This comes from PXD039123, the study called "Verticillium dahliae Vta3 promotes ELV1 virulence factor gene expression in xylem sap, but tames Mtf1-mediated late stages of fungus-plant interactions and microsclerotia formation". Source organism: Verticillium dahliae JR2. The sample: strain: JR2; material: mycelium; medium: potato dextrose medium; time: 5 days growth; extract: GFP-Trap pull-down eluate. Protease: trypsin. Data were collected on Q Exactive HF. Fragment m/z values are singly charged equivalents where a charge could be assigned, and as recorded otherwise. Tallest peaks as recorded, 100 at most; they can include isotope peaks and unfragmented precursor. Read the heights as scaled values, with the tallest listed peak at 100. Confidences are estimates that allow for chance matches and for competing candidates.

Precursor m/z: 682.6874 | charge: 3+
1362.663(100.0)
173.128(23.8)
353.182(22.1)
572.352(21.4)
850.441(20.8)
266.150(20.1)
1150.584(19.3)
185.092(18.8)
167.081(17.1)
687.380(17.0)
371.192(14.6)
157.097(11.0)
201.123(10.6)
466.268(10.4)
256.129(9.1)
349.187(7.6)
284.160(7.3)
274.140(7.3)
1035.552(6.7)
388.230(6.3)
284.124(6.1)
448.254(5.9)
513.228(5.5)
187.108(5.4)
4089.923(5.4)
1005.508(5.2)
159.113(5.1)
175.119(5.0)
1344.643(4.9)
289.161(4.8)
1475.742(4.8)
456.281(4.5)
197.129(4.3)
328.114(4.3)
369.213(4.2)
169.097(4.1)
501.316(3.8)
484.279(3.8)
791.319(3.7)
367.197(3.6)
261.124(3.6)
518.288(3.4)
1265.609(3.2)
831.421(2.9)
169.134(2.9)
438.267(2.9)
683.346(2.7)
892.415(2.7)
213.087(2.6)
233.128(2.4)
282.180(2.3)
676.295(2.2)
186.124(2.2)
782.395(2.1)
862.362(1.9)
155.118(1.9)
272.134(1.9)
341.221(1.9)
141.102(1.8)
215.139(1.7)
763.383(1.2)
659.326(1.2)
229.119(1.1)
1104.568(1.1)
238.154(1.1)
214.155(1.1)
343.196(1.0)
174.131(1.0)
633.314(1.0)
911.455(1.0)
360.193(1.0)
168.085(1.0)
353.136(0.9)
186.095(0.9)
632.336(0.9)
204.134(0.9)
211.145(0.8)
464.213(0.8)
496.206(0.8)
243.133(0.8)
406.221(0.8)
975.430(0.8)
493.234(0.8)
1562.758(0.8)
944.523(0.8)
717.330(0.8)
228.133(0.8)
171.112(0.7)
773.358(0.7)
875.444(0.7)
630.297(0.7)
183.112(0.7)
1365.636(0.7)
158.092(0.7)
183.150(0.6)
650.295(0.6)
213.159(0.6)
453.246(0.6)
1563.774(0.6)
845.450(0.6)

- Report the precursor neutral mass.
  2045.040 Da, found by subtracting 1.00728 from the m/z and multiplying the difference by 3.

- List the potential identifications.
  1. VTPSVSIPDDK[Carbamidomethyl]YDALVNR [0.90]

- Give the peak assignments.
  int(PS-CO) 157.10
y1-NH3 158.09
int(SV-CO) 159.11
int(PS-H2O) 167.08
int(PS-H2O) 13C 168.09
int(SV-H2O) 169.10
a2 173.13
a2 13C 174.13
y1 175.12
b2-H2O 183.11
int(IP-CO) 183.15
int(PS) 185.09
int(PS) 13C 186.10
int(SV) 187.11
b2 201.12
int(IP) 211.15
int(PD) 213.09
int(LV) 213.16
int(SVS-H2O) 256.13
int(PSV-H2O) 266.15
y2-NH3 272.13
int(SVS) 274.14
int(PSV) 284.16
y2 289.16
int(PDD) 328.11
int(K[Carbamidomethyl]Y) 349.19
b4-H2O 367.20
int(PSVS) 371.19
y3 388.23
a5 456.28
int(DK[Carbamidomethyl]Y) 464.21
b5-H2O 466.27
b5 484.28
y4 501.32
int(PDDK[Carbamidomethyl]) 513.23
y8(2+) 518.29
y5 572.35
y10(2+) 633.31
int(PDDK[Carbamidomethyl]Y) 676.30
y6 687.38
int(PDDK[Carbamidomethyl]YD) 791.32
y14(2+) 831.42
y7 850.44
y8 1035.55
y9 1150.58
y10 1265.61
y11-H2O 1344.64
y11 1362.66
y12 1475.74

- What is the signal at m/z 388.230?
  m/z 388.230 = y3; the last 3 residues (VNR), charge 1+.